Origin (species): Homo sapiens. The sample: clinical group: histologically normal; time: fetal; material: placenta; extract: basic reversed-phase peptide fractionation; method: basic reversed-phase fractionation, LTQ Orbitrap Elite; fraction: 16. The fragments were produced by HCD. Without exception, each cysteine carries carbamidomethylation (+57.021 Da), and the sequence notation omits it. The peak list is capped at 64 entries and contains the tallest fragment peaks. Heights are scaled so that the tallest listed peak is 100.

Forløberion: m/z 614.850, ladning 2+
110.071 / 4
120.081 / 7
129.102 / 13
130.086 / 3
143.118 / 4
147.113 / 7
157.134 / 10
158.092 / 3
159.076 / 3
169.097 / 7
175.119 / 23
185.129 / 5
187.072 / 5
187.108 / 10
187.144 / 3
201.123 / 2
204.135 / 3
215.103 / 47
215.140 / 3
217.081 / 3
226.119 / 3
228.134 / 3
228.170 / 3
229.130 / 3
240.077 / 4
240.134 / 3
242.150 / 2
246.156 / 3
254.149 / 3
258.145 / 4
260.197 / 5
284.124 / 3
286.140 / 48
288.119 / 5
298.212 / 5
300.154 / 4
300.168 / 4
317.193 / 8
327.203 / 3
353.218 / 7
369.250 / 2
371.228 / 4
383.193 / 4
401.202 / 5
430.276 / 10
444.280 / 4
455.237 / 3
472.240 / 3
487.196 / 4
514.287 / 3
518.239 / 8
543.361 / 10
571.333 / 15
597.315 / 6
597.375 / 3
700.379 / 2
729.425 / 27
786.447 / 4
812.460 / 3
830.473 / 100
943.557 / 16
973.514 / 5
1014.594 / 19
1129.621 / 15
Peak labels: internal AI-CO (157.13); y1-NH3 (158.09); internal DA-CO (159.08); y1 (175.12); internal AI (185.13); internal DA (187.07); a2 (187.11); internal IT-CO (187.14); b2 (215.10); internal IT (215.14); internal TD (217.08); y2-NH3 (229.13); y2 (246.16); a3 (258.15); b3 (286.14); internal TDA (288.12); internal ALL (298.21); internal DAI (300.15); y3-NH3 (300.17); y3 (317.19); internal ALLA (369.25); internal DAIT (401.20); y4 (430.28); y5 (543.36); y6-NH3 (597.38); y7 (729.43); y8-H2O (812.46); y8 (830.47); y9 (943.56); y10 (1014.59); y11 (1129.62)
Match: VDAITDALLAAR (0.99)
PTMs: none
Chemical formula: C53H93N15O18
Intensity explained: 73%
Organism: Homo sapiens
Measured neutral mass: 1227.685 Da